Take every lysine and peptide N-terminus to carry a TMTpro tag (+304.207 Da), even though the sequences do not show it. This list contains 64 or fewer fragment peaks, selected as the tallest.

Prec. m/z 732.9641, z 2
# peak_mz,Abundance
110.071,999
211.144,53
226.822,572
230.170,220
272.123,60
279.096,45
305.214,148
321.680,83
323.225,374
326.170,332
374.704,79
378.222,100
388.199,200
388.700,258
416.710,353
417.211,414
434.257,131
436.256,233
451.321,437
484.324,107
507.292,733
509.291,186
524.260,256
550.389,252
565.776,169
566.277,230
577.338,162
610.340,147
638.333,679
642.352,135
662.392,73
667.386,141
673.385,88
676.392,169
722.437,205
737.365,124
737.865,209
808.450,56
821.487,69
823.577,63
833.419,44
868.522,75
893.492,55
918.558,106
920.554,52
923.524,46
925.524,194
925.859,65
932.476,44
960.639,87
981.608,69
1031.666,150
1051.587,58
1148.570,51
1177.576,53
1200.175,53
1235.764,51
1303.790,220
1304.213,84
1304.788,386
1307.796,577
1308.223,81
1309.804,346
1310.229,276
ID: EAHLLLPVIR (fairly confident, 90%)
PTMs: only the fixed ones; Molecular formula: C62[13C]7H118N16[15N]2O16; Calculated monoisotopic mass: 1463.9149 Da; Explained intensity: 16%; Bonds covered: 5 of 9; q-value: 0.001; Protein's organism: Bdellovibrio bacteriovorus; Measured neutral mass: 1463.914 Da; Order not fixed by the main ion series: P7-R10
Labelled peaks:
- y4, 484.324
- y7, 823.577
- y8, 960.639
- y9, 1031.666
- b1, 434.257
- b3, 642.352
- b5, 868.522
- b6, 981.608
- imm H, 110.071
- cleaved tag, 305.214

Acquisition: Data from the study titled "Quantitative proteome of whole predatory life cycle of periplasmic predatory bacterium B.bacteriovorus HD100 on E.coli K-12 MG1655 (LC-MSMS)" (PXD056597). Taxon: Bdellovibrio bacteriovorus HD100. Experimental condition: strain: HD100 and K-12 MG1655; material: cell pellet; genotype: wild type; medium: Ca/HEPES buffer. Proteolysis was carried out with trypsin. The instrument was Orbitrap Fusion Lumos.